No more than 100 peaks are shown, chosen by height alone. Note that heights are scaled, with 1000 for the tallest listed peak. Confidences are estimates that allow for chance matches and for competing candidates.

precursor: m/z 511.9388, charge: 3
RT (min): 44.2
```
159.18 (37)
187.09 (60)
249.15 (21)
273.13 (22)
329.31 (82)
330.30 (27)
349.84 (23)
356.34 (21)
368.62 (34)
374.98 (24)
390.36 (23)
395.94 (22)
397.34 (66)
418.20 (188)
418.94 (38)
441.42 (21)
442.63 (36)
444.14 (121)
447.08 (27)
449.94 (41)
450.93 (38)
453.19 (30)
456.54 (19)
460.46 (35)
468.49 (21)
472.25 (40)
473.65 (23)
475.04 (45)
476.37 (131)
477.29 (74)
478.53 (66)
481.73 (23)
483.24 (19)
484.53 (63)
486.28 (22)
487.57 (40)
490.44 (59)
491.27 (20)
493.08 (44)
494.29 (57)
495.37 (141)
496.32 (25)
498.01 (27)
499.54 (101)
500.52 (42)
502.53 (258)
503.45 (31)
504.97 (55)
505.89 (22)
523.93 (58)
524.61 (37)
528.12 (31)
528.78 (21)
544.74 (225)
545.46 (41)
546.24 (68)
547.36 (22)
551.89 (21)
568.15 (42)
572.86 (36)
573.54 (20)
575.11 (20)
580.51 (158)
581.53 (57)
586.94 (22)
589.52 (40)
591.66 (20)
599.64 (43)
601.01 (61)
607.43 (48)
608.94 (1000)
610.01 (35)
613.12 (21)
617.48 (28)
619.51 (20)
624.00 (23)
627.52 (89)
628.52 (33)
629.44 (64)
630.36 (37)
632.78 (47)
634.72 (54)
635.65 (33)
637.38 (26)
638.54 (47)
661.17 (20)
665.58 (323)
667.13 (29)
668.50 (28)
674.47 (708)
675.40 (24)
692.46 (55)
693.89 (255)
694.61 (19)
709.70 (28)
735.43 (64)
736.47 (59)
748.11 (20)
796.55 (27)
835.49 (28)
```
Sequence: FGIGAVIQDKDQSR
Probability correct: 0.99
Molecular formula: C66H108N20O22
Bonds covered: 6 of 13
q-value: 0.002
Observed mass: 1532.795 Da
Order not fixed by the main ion series: I7-R14
Peak annotations:
  418.20 a5
  444.14 y12^3+
  495.37 y8^2+
  544.74 y9^2+
  580.51 y10^2+
  608.94 y11^2+
  665.58 y12^2+
  693.89 y13^2+

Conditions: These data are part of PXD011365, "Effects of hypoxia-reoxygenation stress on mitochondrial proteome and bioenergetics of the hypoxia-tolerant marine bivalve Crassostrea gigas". Material from Magallana gigas was analysed. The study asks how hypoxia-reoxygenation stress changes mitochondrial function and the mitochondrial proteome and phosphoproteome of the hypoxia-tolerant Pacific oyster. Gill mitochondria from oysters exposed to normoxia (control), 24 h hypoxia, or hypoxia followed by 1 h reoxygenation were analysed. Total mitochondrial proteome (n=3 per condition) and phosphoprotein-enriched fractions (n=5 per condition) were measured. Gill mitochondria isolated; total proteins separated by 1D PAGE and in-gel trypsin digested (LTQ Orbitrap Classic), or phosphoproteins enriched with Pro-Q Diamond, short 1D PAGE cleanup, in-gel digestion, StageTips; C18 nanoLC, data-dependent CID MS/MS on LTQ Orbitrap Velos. Proteolysis was carried out with trypsin. Fragmentation used: CID. Fragment tolerance: 0.5 m/z.